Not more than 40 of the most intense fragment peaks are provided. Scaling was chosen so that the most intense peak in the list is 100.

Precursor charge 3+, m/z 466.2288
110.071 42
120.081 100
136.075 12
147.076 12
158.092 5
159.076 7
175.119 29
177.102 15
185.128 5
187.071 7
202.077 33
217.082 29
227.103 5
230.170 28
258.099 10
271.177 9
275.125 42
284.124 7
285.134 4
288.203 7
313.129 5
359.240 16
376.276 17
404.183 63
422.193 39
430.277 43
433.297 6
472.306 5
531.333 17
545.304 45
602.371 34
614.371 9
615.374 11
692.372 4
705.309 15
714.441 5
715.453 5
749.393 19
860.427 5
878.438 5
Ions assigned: 175.119 = y1+ +R, 288.203 = y2+ +L, 359.240 = y3+ +A, 430.277 = y4+ +A, 545.304 = y5+ +D, 692.372 = y6+ +F, 749.393 = y7+ +G, 878.438 = y8+ +E, 275.125 = b2+ +HH, 422.193 = b3+ +F, 705.309 = b6+ +PEG, 158.092 = y1-NH3+, 271.177 = y2-NH3+, 860.427 = y8-H2O+, 404.183 = b3-H2O+, 159.076 = internal EG-CO, 185.128 = internal AL, 187.071 = internal EG, 227.103 = internal PE, 284.124 = internal PEG, 285.134 = internal HF, 110.071 = imm H, 120.081 = imm F
Proposed sequence: HHFPEGFDAALR (0.99)
Elemental formula: C64H89N19O17
Intensity explained: 68%
Cleavages seen: 10 of 11
From protein: Nicotinate phosphoribosyltransferase (pncB, A0A411DNK0)
Protein positions: 42-53
Order not fixed by the main ion series: none

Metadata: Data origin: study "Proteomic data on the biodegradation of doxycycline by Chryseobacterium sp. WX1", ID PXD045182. Sample from Chryseobacterium sp. P567. Recorded for this sample: strain: WX1; material: cells; time: 24 h; medium: doxycycline degradation medium. Protein cleavage by trypsin. Measured on Orbitrap Exploris 480 (HCD).